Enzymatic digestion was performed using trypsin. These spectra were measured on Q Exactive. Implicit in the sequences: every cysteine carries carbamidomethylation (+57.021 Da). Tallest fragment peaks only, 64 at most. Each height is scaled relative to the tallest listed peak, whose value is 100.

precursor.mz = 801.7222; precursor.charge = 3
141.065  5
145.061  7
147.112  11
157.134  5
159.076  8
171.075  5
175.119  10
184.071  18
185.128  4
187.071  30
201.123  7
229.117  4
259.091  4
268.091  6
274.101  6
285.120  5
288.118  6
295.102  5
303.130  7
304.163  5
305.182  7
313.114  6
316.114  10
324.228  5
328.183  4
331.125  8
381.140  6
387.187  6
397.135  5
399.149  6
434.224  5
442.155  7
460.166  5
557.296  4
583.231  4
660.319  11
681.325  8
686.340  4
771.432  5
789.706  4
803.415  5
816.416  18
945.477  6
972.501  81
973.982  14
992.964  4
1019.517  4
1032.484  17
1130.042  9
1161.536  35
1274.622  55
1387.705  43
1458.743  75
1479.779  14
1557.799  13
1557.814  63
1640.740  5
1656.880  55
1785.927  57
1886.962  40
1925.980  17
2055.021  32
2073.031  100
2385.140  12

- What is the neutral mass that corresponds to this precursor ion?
  The neutral mass is 2402.145 Da, from (m/z − 1.00728) × 3.

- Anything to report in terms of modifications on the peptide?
  Nope.

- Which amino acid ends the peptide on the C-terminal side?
  Lysine (K)

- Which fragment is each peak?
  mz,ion
141.065,int GT-H2O
145.061,b_2+
147.112,y_1+
157.134,int AL-CO
159.076,int GT
184.071,b_3-H2O+
185.128,int AL
187.071,int GE
201.123,int EV-CO
229.117,int EV
259.091,int EE
274.101,int SGE
288.118,int EGT
303.130,a_4+
305.182,y_3+
313.114,b_4-H2O+
316.114,int GEE
331.125,b_4+
387.187,int GTEV
434.224,y_4+
442.155,b_5-H2O+
460.166,b_5+
660.319,y_6+
816.416,y_7+
972.501,y_18++
1130.042,y_21++
1161.536,y_10+
1274.622,y_11+
1387.705,y_12+
1458.743,y_13+
1557.814,y_14+
1656.880,y_15+
1785.927,y_16+
1886.962,y_17+
1925.980,y_18-H2O+
2055.021,y_19-H2O+
2073.031,y_19+

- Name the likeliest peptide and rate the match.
  GSGEEGTEVVALLESERPEEGTK
Confidence: 99%
Could also be: n/a

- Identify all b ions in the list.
  b2, b4 and b5.

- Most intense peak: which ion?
  m/z 2073.031 corresponds to y_19+, i.e. the last 19 residues (EGTEVVALLESERPEEGTK), charge 1+.